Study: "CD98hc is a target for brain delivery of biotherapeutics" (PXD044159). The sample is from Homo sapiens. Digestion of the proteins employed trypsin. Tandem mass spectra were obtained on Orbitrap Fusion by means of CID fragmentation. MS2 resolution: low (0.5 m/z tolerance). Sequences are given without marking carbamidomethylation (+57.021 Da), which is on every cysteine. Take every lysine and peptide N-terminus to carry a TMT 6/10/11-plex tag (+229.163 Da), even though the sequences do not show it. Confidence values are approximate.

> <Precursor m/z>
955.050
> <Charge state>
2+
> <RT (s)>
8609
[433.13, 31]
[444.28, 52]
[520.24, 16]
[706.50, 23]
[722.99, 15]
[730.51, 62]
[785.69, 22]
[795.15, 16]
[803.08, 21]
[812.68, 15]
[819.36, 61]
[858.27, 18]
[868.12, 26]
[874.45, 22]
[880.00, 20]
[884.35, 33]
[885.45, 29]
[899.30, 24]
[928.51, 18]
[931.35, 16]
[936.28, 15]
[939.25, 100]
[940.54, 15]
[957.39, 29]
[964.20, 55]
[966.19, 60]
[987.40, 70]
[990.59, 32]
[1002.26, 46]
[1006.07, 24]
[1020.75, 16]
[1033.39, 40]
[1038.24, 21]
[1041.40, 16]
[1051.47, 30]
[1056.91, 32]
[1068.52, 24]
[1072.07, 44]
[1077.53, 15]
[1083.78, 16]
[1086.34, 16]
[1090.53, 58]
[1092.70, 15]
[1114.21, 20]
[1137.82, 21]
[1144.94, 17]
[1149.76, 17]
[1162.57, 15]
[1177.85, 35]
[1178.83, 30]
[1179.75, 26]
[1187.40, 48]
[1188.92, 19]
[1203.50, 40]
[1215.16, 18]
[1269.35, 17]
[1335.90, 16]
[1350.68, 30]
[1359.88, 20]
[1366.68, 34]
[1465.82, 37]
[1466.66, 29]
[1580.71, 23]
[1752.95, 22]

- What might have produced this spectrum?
  VDVYIMTQPLSGK
Assignment confidence: very strong
Not ruled out: none found

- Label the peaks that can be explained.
  y2 433.13
b2 444.28
y3 520.24
b4 706.50
y5 730.51
b5 819.36
y6 858.27
b7-H2O 1033.39
b7 1051.47
y8 1090.53
b8-NH3 1162.57
y9 1203.50
y10 1366.68
y11 1465.82
y11 M+1 1466.66
y12 1580.71